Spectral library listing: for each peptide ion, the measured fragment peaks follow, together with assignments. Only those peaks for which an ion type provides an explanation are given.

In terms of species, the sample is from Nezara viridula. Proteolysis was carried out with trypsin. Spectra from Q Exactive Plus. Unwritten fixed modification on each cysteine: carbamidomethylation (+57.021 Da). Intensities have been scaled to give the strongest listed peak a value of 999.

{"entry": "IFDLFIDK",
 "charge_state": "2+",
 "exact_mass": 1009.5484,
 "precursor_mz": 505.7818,
 "masses": [84.08,86.10,120.08,129.10,147.11,201.12,229.12,233.16,261.16,262.14,375.22,376.19,489.27,522.29,523.25,750.40,897.47],
 "heights": [23,999,332,31,85,24,43,236,37,94,29,131,25,72,25,165,129],
 "assignment": ["K-NH3 immonium","L/I immonium","F immonium","y1-H2O","y1","int(DL-CO)","int(DL)","a2","b2","y2","y3","b3","b4","y4","int(FDLF)","y6","y7"]}
ID confidence: almost certain